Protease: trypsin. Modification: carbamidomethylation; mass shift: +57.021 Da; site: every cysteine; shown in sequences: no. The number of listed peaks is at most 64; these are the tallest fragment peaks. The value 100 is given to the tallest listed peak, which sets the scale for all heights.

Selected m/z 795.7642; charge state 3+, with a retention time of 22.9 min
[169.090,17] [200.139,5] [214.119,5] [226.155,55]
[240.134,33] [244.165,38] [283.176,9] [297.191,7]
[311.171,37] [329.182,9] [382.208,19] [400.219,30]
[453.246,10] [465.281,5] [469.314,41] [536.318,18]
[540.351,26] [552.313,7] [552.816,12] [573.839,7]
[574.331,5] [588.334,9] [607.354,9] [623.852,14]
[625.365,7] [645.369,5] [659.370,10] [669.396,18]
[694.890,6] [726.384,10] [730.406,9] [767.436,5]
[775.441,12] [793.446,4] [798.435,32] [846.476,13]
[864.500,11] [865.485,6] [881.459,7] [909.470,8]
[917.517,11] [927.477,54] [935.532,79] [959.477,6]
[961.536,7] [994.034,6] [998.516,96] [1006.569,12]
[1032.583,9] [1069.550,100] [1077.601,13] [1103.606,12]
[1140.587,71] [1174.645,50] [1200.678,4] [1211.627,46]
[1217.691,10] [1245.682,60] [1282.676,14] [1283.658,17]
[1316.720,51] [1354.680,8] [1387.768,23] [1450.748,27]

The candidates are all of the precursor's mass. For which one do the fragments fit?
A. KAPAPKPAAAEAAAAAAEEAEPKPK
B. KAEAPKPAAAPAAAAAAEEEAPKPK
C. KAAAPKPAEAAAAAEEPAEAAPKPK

(B)

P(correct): 0.99
Explained peaks: 200.139 b(2) | 214.119 int. AAA | 226.155 y(2)-H2O | 240.134 b(5)-H2O^2 | 244.165 y(2) | 297.191 int. APK | 311.171 b(3)-H2O | 329.182 b(3) | 382.208 b(4)-H2O | 400.219 b(4) | 453.246 int. PAAAAA | 465.281 int. PKPAA | 469.314 y(4) | 536.318 int. PKPAAA | 540.351 y(5) | 552.313 b(12)^2 | 607.354 b(6)-H2O | 625.365 b(6) | 669.396 y(6) | 775.441 b(8)-H2O | 793.446 b(8) | 798.435 y(7) | 846.476 b(9)-H2O | 864.500 b(9) | 909.470 y(8)-H2O | 917.517 b(10)-H2O | 927.477 y(8) | 935.532 b(10) | 998.516 y(9) | 1032.583 b(11) | 1069.550 y(10) | 1103.606 b(12) | 1140.587 y(11) | 1174.645 b(13) | 1211.627 y(12) | 1217.691 a(14) | 1245.682 b(14) | 1282.676 y(13) | 1316.720 b(15) | 1387.768 b(16) | 1450.748 y(15)